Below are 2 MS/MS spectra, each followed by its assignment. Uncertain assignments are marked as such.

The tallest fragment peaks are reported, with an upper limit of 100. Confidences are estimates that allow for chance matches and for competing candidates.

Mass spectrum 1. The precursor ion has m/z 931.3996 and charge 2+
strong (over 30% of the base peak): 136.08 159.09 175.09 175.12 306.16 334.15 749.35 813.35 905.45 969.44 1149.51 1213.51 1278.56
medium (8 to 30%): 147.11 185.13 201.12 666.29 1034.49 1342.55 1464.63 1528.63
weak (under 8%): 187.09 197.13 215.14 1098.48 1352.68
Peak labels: y1 at 175.12; y5 at 666.29; y6 at 813.35; y8 at 969.44; y9 at 1098.48; y10 at 1213.51; y11 at 1342.55; y12 at 1528.63; b2 at 334.15; y6-CH4SO at 749.35; y8-CH4SO at 905.45; y9-CH4SO at 1034.49; y10-CH4SO at 1149.51; y11-CH4SO at 1278.56; y12-CH4SO at 1464.63; a2 at 306.16; W immonium at 159.09
Best candidate: FWWEN[Deamidated]EGVFSM[Oxidation]QQ[Deamidated]R
Conf.: tentative, 60%
Not ruled out: FWWEN[Deamidated]EGVFSM[Oxidation]Q[Deamidated]QR, tentative, 40%
The site of the modification is ambiguous.
Protein match: Myeloperoxidase (MPO, P05164)
Observed mass: 1860.785 Da

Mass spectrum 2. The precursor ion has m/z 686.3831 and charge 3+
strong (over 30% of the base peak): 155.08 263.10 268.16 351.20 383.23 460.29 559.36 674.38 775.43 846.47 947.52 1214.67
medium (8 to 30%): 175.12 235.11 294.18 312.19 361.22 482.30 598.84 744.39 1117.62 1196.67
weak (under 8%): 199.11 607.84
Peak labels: y8 at 846.47; b2 at 155.08; y12-NH3 at 1214.67; y12-NH3++ at 607.84; b16-H2O++ at 775.43
Best candidate: GPEIRTGLIKGSGTAEVELK picked at isotope +2
Conf.: doubtful, 30%
Not ruled out: AEGTAPLHIFPRLARHDR, doubtful, 10%
More than one sequence is compatible with the scan.
Observed mass: 2056.127 Da (M+2 peak)

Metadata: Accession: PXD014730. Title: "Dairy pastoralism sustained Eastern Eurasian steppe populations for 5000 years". The analysed material came from Homo sapiens. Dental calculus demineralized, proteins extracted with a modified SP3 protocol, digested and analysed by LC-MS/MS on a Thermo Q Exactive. Cleavage enzyme: trypsin. Mass spectrometer: Q Exactive.